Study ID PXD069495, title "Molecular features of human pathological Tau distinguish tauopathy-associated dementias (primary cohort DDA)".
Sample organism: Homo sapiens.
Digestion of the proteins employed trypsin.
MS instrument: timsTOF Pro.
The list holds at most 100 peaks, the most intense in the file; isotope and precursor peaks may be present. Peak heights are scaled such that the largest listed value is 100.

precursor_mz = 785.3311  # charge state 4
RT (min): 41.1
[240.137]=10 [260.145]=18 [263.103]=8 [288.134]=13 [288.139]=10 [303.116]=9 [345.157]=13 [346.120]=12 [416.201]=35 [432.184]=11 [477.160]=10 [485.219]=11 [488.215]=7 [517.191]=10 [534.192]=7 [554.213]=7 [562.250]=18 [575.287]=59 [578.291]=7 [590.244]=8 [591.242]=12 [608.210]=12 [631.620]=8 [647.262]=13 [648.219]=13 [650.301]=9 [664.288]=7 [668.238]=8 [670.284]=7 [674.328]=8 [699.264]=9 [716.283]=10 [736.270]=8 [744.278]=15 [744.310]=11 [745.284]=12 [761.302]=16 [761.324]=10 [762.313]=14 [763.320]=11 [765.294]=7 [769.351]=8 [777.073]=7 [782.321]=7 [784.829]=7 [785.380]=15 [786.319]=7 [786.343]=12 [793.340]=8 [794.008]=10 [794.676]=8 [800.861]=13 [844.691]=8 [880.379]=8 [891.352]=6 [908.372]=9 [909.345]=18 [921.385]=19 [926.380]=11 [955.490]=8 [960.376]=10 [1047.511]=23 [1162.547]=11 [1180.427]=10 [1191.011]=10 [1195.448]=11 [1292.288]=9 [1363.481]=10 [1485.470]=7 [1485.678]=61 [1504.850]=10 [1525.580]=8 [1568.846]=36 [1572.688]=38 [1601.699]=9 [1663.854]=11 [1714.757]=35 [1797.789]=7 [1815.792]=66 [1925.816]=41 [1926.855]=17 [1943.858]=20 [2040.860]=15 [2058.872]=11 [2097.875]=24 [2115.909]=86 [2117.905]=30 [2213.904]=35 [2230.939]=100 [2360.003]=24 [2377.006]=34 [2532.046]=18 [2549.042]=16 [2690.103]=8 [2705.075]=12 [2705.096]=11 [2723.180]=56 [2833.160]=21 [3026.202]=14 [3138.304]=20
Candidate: LC(pam)GAC(pam)GNFDGDQTNDWHDSQEKPAMEK
Assignment confidence: firm, 99%
Modifications: propionamide on C2 and propionamide on C5; Formula: C129H192N38O48S3; Calculated monoisotopic mass: 3137.2913 Da; Error: +1.3 ppm; Intensity explained: 58%; Bonds covered: 18 of 26; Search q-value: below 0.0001; Source protein: IgGFc-binding protein (FCGBP, Q9Y6R7); Protein's organism: Homo sapiens; Residues the ladder does not order: L1-C2, S19-K22, P23-K27
Interpreted peaks: 2230.939 y19, 2115.909 y18, 1815.792 y15, 1485.678 y12, 575.287 y5, 1925.816 y16-18, 2213.904 y19-17, 416.201 b4, 1714.757 y14, 2360.003 y20-18, 2097.875 y18-18, 1047.511 y9, 2833.160 y25-18, 1943.858 y16, 3138.304 precursor, 260.145 a2, 562.250 a5, 2532.046 y22-17, 1926.855 y16-17, 2549.042 y22, 761.302 b7, 2040.860 y17-18, 744.278 b7-17, 345.157 b3, 800.861 y13^2+, 647.262 b6, 346.120 internal-C(pam)GN, 745.284 b7-17 isotope, 2058.872 y17, 1162.547 y10, 1195.448 b11, 744.310 y19^3+, 2705.096 y23-18, 288.139 b2, 477.160 internal-C(pam)GAC(pam), 650.301 y11^2+, 908.372 b8, 880.379 a8, 263.103 internal-FD, 793.340 y20^3+, 590.244 b5, 1797.789 y15-18, 891.352 b8-17